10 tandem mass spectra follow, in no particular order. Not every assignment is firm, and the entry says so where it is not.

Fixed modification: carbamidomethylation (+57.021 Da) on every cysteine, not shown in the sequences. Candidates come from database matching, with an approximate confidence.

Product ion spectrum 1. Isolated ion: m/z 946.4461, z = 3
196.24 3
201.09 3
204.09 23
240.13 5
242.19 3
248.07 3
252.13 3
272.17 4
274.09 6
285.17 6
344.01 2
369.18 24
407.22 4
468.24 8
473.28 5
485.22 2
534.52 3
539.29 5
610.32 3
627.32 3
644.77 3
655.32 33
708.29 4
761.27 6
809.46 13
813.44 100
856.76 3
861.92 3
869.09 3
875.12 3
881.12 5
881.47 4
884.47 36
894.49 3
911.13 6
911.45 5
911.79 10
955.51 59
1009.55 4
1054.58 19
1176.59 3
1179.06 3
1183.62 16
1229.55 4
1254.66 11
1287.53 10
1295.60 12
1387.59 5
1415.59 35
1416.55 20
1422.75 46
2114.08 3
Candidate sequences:
  GARPSGEPGCSCAQPAAEVAAPGWAQVR, 0.90
Calculated mass: 2836.3133 Da; Backbone bonds with an ion: 12 of 27
Peak labels: int(AE) (201.09) | int(PAA) (240.13) | int(CS) (248.07) | b3 (285.17) | int(PAAE) (369.18) | y7(2+) (407.22) | int(PAAEV) (468.24) | y4 (473.28) | b10(2+) (485.22) | a7 (627.32) | b7 (655.32) | b14(2+) (708.29) | y7 (813.44) | y8 (884.47) | y9 (955.51) | y10 (1054.58) | y11 (1183.62) | y12 (1254.66) | b13 (1287.53) | a14 (1387.59) | b14 (1415.59) | y14 (1422.75)

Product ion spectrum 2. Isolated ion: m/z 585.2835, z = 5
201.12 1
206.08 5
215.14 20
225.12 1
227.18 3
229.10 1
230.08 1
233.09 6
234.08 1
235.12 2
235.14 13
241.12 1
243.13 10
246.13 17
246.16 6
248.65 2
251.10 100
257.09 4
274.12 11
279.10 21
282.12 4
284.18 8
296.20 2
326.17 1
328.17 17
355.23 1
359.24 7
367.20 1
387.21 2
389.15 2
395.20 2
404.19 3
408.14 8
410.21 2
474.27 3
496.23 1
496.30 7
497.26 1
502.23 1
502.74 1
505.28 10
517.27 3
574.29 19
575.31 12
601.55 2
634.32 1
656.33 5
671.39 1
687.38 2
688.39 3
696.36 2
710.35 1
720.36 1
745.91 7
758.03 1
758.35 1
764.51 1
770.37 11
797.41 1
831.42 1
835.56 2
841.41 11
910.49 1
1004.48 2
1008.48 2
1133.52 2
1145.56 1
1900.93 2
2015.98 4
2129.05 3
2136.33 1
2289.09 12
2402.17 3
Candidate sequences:
  DYELLCLDGTRKPVEEYANCHLAR, 0.99
Calculated mass: 2921.3800 Da; Backbone bonds with an ion: 15 of 23
Peak labels: int(EL-28) (215.14) | int(EL-18) (225.12) | int(LL) (227.18) | int(EL) (243.13) | int(LC-28) (246.13) | y2 (246.16) | y4(2+) (248.65) | a2 (251.10) | int(LC) (274.12) | b2 (279.10) | y3 (359.24) | int(LLC) (387.21) | int(CLD) (389.15) | b3 (408.14) | y4 (496.30) | int(LCLD) (502.23) | y8(2+) (502.74) | b5 (634.32) | y5 (656.33) | y18(3+) (710.35) | y6 (770.37) | y7 (841.41) | y8 (1004.48) | y17(2+) (1008.48) | y9 (1133.52) | y16 (1900.93) | y17 (2015.98) | y18 (2129.05) | y19 (2289.09) | y20 (2402.17)

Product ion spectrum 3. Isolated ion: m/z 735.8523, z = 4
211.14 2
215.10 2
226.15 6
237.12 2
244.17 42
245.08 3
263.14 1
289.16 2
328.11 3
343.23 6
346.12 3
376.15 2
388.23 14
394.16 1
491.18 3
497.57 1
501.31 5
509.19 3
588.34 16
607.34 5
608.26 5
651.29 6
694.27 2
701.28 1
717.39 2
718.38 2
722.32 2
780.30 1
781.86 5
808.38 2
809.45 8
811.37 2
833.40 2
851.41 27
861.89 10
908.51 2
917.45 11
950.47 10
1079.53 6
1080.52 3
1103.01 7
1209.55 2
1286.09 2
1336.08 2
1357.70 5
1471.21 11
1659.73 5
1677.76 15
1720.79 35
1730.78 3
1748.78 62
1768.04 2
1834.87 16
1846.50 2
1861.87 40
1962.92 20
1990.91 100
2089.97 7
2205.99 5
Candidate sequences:
  [Acetyl]-M[Oxidation]SVPQIHVEEVGAEEGAGAAAPPDDHLR, 0.45
Peak labels: int(PDD) (328.11) | b3 (376.15) | y17-18(2+) (808.38) | b7-18 (833.40) | b7 (851.41) | b8 (950.47) | b9 (1079.53) | y19 (1861.87) | y20 (1990.91) | y21 (2089.97)

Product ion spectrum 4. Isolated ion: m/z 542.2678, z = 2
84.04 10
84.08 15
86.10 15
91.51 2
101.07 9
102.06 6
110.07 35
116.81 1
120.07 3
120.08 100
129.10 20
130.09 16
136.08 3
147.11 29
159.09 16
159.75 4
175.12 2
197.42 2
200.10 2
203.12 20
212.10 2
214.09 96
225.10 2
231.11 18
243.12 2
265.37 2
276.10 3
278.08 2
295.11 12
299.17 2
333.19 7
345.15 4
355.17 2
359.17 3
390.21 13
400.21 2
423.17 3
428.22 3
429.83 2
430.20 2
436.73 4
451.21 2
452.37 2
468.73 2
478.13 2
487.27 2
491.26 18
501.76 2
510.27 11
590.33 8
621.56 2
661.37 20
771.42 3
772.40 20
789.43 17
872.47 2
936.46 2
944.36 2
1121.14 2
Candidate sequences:
  FM[Oxidation]QAVTGWK, 0.99
Calculated mass: 1082.5219 Da; Backbone bonds with an ion: 8 of 8
Peak labels: immonium Q-17 (84.04) | immonium K-17 (84.08) | immonium Q (101.07) | immonium F (120.08) | y1-18 (129.10) | y1-17 (130.09) | y1 (147.11) | immonium W (159.09) | int(QA) (200.10) | b2-64 (231.11) | b2 (295.11) | int(QAV) (299.17) | y2 (333.19) | int(TGW) (345.15) | b3-64 (359.17) | y3 (390.21) | b3 (423.17) | y8-64(2+) (436.73) | y8(2+) (468.73) | y4 (491.26) | prec-64(2+) (510.27) | y5 (590.33) | y6 (661.37) | y7-18 (771.42) | y7-17 (772.40) | y7 (789.43) | y8 (936.46)

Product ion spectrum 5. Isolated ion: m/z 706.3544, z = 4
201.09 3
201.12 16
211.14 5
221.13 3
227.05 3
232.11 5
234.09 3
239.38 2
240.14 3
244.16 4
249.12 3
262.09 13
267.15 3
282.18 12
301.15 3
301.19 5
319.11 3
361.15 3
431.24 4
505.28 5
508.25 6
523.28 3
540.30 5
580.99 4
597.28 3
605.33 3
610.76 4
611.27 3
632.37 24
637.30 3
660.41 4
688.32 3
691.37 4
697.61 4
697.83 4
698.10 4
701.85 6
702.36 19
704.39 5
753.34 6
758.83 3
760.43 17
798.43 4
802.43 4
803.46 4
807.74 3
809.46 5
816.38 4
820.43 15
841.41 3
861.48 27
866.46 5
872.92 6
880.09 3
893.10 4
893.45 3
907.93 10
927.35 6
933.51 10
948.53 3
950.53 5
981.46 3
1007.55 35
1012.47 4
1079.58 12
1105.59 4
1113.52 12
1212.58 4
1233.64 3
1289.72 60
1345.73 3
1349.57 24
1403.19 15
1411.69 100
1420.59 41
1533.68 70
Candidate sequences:
  KGDTFSCMVGHEALPLAFTQKTIDR, 0.99
Calculated mass: 2821.3891 Da; Backbone bonds with an ion: 12 of 24
Peak labels: int(EA) (201.09) | int(LP) (211.14) | int(TF-28) (221.13) | int(TF) (249.12) | int(ALP) (282.18) | b3 (301.15) | y7(2+) (431.24) | int(FTQK) (505.28) | y9(2+) (540.30) | b11(2+) (610.76) | y5 (632.37) | b19(3+) (688.32) | prec-18(4+) (701.85) | b14-17(2+) (758.83) | y6 (760.43) | y21(3+) (807.74) | y22(3+) (841.41) | y7 (861.48) | b17(2+) (907.93) | b8 (927.35) | y17(2+) (948.53) | b18(2+) (981.46) | y9 (1079.58) | y11 (1289.72) | b12 (1349.57) | prec(2+) (1411.69) | b13 (1420.59) | b14 (1533.68)

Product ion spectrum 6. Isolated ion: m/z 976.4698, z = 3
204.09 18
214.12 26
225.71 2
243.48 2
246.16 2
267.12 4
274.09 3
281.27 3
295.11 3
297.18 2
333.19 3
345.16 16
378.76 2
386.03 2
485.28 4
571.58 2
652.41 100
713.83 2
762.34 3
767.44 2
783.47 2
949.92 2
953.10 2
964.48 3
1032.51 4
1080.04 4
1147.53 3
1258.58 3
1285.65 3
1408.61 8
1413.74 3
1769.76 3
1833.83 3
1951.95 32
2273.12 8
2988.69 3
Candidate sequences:
  NVMYFNGNSDASTIKENQFDPPIVAR, 0.90
Calculated mass: 2926.3920 Da; Backbone bonds with an ion: 9 of 25
Peak labels: b2 (214.12) | y2 (246.16) | int(MY-28) (267.12) | int(MY) (295.11) | b3 (345.16) | y6 (652.41) | y7 (767.44) | y20(2+) (1080.04) | y11 (1285.65) | y12 (1413.74) | y21 (2273.12)

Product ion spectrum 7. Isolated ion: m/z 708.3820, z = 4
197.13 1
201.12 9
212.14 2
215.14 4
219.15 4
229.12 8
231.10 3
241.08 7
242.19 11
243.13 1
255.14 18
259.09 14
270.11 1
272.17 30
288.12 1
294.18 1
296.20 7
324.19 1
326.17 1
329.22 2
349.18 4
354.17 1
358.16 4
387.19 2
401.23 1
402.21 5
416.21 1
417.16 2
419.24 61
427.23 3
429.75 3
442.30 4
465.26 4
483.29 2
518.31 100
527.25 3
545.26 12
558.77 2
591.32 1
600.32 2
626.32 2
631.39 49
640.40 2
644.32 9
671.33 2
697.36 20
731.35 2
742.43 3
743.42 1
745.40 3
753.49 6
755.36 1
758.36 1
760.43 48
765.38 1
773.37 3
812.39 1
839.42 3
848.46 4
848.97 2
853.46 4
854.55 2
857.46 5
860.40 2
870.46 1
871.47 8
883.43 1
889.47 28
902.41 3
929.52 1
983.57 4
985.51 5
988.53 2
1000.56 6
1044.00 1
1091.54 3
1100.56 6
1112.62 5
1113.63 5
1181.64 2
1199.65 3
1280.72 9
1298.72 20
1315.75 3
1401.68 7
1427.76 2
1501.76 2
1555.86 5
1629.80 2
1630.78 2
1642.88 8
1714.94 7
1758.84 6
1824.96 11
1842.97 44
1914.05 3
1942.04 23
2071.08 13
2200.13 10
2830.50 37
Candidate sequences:
  LSLKPTLTEESVKESAEVEEIVFPR, 0.99
Calculated mass: 2829.5012 Da; Backbone bonds with an ion: 18 of 24
Peak labels: int(TL-18) (197.13) | b2 (201.12) | int(TL) (215.14) | int(EV) (229.12) | int(TE) (231.10) | int(EE-18) (241.08) | int(LK) (242.19) | int(EI) (243.13) | y2-17 (255.14) | int(EE) (259.09) | int(ESA-18) (270.11) | y2 (272.17) | int(ESA) (288.12) | b3-18 (296.20) | int(SLK) (329.22) | int(EVE) (358.16) | int(SAEV) (387.19) | y3-18 (401.23) | y3-17 (402.21) | int(KESA) (416.21) | int(ESAE) (417.16) | y3 (419.24) | b4 (442.30) | b9-18(2+) (483.29) | y4 (518.31) | b11-18(2+) (591.32) | b11(2+) (600.32) | y5 (631.39) | b6 (640.40) | y6-18 (742.43) | b7 (753.49) | y6 (760.43) | b16-18(2+) (848.46) | b16(2+) (857.46) | y7-18 (871.47) | y7 (889.47) | b9 (983.57) | b20(2+) (1100.56) | b10 (1112.62) | b11-18 (1181.64) | b11 (1199.65) | b12-18 (1280.72) | b12 (1298.72) | b14 (1555.86) | b15 (1642.88) | b17-18 (1824.96) | b17 (1842.97) | a18 (1914.05) | b18 (1942.04) | b19 (2071.08) | b20 (2200.13) | prec (2830.50)

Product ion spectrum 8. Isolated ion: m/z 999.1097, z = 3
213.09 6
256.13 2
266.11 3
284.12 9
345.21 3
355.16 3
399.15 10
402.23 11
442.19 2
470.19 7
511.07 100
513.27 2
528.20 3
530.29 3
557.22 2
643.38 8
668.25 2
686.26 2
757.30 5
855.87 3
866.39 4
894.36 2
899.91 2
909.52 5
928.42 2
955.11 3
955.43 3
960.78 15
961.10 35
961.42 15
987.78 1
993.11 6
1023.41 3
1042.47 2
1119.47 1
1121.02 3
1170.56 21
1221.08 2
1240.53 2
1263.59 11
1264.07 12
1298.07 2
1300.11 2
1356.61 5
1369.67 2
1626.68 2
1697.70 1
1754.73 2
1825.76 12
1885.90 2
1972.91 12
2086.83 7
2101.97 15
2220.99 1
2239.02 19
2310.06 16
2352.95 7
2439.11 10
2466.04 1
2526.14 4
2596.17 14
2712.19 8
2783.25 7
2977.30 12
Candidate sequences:
  DPADASEAHESSSRGEAGAPGEEDIQGPTK, 0.99
Calculated mass: 2994.3075 Da; Backbone bonds with an ion: 19 of 29
Peak labels: b2 (213.09) | a3 (256.13) | b3-18 (266.11) | b3 (284.12) | y3 (345.21) | int(PADA) (355.16) | b4 (399.15) | y4 (402.23) | a5 (442.19) | b5 (470.19) | y5-17 (513.27) | int(PGEED) (528.20) | y5 (530.29) | b6 (557.22) | y6 (643.38) | b7-18 (668.25) | b7 (686.26) | b8 (757.30) | b9 (894.36) | y28(3+) (928.42) | prec-18(3+) (993.11) | b10 (1023.41) | y21-18(2+) (1042.47) | b23(2+) (1119.47) | y11 (1170.56) | y25(2+) (1263.59) | y27(2+) (1356.61) | y14 (1369.67) | b16 (1626.68) | b17 (1697.70) | b18 (1754.73) | b19 (1825.76) | y19 (1885.90) | y20 (1972.91) | y21 (2101.97) | y22-18 (2220.99) | y22 (2239.02) | y23 (2310.06) | b24 (2352.95) | y24 (2439.11) | b25 (2466.04) | y25 (2526.14) | y27 (2712.19) | y28 (2783.25)

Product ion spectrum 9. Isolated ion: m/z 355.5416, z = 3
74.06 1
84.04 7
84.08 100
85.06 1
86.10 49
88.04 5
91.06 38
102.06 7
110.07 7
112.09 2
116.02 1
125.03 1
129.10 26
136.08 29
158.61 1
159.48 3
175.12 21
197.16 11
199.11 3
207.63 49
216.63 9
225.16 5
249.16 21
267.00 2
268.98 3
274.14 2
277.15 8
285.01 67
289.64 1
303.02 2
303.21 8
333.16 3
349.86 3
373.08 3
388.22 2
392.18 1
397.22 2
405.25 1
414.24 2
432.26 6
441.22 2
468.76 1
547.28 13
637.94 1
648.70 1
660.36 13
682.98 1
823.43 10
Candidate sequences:
  KIYLDEKR, 0.99
Calculated mass: 1063.6026 Da; Backbone bonds with an ion: 7 of 7
Peak labels: immonium E-18 (84.04) | immonium K-17 (84.08) | immonium L/I (86.10) | immonium D (88.04) | immonium E (102.06) | immonium R-17 (112.09) | immonium Y (136.08) | y1 (175.12) | y3-18(2+) (207.63) | y3(2+) (216.63) | b2-17 (225.16) | int(IY-28) (249.16) | y4(2+) (274.14) | int(IY) (277.15) | y2 (303.21) | prec-17(3+) (349.86) | b3-17 (388.22) | b3 (405.25) | y3-18 (414.24) | y3 (432.26) | y7(2+) (468.76) | y4 (547.28) | y5 (660.36) | y6 (823.43)

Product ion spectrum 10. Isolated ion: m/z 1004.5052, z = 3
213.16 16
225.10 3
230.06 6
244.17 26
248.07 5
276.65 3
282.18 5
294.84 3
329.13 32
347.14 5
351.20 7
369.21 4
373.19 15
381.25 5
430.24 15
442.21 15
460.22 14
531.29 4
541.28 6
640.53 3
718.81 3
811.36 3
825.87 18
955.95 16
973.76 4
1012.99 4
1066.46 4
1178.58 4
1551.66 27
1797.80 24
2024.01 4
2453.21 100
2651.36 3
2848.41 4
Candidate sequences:
  LVCSVPGPGGAETHFDQLEDVFLLWPK, 0.90
Calculated mass: 3010.4899 Da; Backbone bonds with an ion: 7 of 26
Peak labels: b2 (213.16) | int(CS-18) (230.06) | y2 (244.17) | int(CS) (248.07) | int(VCS-18) (329.13) | int(VCS) (347.14) | int(VPGP) (351.20) | b3 (373.19) | y3 (430.24) | b4-18 (442.21) | b4 (460.22) | b5-18 (541.28) | y21(2+) (1178.58) | y22 (2453.21)

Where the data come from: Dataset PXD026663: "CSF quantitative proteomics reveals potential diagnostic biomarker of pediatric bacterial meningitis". Derived from Homo sapiens. CSF 50 ul, RapigestSF denaturation, DTT reduction, IAM alkylation, overnight trypsin digestion, desalting; nanoLC (EASY-nLC 1000) Q Exactive Plus, 120 min gradient, DDA HCD. Digestion protease: trypsin. Multiply charged fragments may be listed at their singly charged m/z, since the data were charge-deconvoluted.